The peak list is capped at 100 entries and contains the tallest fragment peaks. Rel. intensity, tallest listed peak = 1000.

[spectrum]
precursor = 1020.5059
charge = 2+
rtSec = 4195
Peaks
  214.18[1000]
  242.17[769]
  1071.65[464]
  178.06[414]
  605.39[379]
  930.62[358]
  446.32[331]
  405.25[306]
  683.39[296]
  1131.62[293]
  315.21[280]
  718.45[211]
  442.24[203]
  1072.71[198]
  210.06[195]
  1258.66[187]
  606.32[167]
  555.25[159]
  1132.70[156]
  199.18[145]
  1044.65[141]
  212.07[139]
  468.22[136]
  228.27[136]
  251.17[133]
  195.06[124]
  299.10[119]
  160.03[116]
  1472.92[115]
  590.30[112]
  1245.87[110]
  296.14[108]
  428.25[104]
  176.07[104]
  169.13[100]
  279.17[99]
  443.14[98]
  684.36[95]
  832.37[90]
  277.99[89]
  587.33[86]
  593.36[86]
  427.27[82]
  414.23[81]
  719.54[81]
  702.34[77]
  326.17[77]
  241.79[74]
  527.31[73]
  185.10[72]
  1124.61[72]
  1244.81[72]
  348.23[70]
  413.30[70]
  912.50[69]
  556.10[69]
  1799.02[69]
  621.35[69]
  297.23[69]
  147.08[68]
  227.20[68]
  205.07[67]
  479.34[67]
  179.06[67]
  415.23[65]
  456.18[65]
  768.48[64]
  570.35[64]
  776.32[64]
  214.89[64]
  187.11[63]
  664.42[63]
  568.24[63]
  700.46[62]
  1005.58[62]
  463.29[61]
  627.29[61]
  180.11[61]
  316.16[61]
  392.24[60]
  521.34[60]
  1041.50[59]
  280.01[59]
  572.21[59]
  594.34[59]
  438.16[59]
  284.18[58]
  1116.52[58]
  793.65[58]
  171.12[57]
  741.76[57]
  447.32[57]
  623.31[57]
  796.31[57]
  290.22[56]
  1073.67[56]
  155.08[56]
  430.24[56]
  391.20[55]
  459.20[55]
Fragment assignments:
147.08  y1+
468.22  y4+
605.39  y5+
718.45  y6+
930.62  y8+
1044.65  y9+
1131.62  y10+
1244.81  y11+
1472.92  y13+
1799.02  y15+
242.17  b2+
405.25  b3+
568.24  b4+
683.39  b5+
796.31  b6+
587.33  y5-H2O+
700.46  y6-H2O+
912.50  y8-H2O+
214.18  a2+
768.48  a6+
606.32  y5+ M+1
684.36  b5+ M+1
719.54  y6+ M+1
1132.70  y10+ M+1
First choice: (+57.02)-ALYYDLISNPDIHGTYK
Conf.: likely, 75%
Alternative assignments: anything else, unlikely, 25%

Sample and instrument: Digestion of the proteins employed trypsin. The fragmentation method was HCD. Fragments were measured at unit resolution, so match them within 0.5 m/z.